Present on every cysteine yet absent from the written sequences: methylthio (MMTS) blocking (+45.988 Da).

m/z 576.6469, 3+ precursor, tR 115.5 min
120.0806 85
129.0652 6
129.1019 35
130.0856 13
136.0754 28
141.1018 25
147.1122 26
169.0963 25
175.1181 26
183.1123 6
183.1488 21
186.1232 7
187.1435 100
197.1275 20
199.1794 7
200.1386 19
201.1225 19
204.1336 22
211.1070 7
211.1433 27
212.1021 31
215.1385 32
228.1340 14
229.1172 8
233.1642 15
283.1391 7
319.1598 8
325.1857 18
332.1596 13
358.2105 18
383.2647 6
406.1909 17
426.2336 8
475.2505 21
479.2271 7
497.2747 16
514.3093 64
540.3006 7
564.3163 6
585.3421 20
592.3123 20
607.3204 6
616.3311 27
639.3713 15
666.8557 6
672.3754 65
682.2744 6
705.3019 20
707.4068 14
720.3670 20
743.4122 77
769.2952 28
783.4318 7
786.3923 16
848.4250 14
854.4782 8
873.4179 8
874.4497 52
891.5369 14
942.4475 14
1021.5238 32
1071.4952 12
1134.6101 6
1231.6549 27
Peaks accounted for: {"175.12": "y(1)", "514.31": "y(4)", "585.34": "y(5)", "672.38": "y(6)", "743.41": "y(7)", "874.45": "y(8)", "1021.52": "y(9)", "1134.61": "y(10)", "1231.65": "y(11)", "616.33": "y(11)^2+", "666.86": "y(12)^2+", "169.10": "b(2)", "283.14": "b(3)", "497.27": "b(5)", "707.41": "b(7)", "854.48": "b(8)", "607.32": "y(11)-18^2+", "141.10": "a(2)", "183.15": "internal PL-28", "187.14": "internal LT-28", "197.13": "internal LT-18", "200.14": "internal NL-28", "211.14": "internal PL", "212.10": "internal PN", "215.14": "internal LT", "228.13": "internal NL", "325.19": "internal PNL", "358.21": "internal PLF", "426.23": "internal PNLT", "120.08": "F immonium"}
Ranked matches: {"APNLTPLFMASAPNKR": "near certain"}
PTMs: none; Error: +0.0 ppm; Measured neutral mass: 1726.919 Da; Order not fixed by the main ion series: A1-P2, P13-K15

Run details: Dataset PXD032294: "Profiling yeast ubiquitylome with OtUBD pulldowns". Sample organism: Saccharomyces cerevisiae. Sample conditions: material: whole cell lysate, affinity pulldown eluate; medium: YPD; time: mid-exponential phase. The digesting enzyme was trypsin. The spectra were recorded on Q Exactive.